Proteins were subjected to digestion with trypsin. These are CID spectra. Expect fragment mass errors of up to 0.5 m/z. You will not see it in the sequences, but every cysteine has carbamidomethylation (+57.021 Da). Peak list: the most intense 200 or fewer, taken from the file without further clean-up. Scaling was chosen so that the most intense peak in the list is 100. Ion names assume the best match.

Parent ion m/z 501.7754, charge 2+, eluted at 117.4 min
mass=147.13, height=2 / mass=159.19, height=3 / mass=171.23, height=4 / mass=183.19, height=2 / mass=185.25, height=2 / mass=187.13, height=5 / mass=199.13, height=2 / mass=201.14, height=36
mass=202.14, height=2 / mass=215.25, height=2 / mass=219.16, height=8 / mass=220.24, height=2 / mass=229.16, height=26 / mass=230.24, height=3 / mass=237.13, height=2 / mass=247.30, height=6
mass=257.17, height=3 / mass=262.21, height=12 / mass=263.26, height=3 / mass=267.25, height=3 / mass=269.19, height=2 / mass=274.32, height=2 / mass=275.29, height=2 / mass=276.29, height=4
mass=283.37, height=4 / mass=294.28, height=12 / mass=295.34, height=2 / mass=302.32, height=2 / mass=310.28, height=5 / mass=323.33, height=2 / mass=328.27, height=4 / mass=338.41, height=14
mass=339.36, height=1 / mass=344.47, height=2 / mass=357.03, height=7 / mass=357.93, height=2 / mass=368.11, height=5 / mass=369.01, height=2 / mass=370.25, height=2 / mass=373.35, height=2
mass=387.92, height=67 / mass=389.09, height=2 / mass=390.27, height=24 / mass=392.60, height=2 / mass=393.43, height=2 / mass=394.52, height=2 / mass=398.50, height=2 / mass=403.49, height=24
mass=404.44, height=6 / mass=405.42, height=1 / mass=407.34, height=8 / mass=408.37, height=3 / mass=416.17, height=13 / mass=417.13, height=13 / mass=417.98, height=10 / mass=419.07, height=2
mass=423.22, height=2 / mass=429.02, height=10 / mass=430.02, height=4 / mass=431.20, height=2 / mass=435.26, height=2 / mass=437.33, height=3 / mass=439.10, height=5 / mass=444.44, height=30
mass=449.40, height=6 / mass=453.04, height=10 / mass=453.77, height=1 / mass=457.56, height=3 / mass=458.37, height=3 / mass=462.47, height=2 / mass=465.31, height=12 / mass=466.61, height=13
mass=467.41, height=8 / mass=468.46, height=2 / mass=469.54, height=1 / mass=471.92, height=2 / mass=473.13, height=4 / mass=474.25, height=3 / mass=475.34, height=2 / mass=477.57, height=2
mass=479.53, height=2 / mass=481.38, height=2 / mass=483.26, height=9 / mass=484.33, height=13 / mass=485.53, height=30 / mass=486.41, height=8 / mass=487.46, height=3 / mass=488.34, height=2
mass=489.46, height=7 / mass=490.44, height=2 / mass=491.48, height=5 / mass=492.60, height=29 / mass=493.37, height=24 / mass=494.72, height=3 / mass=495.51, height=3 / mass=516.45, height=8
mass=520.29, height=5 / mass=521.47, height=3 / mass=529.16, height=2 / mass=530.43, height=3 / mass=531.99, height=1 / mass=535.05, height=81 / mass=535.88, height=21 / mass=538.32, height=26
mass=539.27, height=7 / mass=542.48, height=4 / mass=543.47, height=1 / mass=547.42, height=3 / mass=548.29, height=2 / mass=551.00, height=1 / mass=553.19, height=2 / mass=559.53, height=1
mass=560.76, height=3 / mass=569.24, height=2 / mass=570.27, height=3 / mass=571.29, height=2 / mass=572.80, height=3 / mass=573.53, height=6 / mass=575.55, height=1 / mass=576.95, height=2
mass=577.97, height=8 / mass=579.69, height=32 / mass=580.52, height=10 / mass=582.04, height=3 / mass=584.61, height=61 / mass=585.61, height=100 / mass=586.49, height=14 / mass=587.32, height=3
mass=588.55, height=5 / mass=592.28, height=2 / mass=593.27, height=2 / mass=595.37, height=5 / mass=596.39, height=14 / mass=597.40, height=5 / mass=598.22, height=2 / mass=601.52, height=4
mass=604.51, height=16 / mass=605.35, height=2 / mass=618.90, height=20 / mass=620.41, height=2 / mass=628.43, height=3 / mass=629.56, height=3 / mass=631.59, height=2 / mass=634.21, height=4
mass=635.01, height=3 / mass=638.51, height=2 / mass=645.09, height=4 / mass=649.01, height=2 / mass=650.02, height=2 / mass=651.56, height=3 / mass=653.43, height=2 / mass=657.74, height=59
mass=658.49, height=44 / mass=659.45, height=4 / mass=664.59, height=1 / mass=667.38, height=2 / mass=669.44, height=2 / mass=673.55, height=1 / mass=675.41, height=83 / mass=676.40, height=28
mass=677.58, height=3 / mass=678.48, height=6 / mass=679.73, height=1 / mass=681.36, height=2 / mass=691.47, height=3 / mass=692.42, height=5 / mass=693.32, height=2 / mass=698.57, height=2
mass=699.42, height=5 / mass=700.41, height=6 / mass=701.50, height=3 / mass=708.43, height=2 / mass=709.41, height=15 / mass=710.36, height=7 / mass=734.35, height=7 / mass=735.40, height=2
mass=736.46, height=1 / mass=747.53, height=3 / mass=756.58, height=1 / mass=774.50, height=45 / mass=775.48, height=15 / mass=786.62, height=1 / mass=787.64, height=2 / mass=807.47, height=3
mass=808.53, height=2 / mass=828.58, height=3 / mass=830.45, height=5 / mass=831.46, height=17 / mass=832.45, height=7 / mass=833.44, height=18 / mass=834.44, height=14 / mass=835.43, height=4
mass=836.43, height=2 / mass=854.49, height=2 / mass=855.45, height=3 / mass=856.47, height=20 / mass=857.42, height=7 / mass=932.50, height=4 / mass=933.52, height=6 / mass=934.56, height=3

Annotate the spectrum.
147.13,y1+
294.28,y2+
407.34,y3+
538.32,y4+
675.41,y5+
338.41,y5++
774.50,y6+
387.92,y6++
444.44,y7++
229.16,b2+
328.27,b3+
465.31,b4+
596.39,b5+
709.41,b6+
856.47,b7+
390.27,y3-NH3+
310.28,b3-H2O+
201.14,a2+
539.27,y4+ iso1
597.40,b5+ iso1
676.40,y5+ iso1
710.36,b6+ iso1
775.48,y6+ iso1
857.42,b7+ iso1

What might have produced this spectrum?
- DLVHMLFK (near certain, 99%)

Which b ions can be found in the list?
b2, b3, b4, b5, b6 and b7.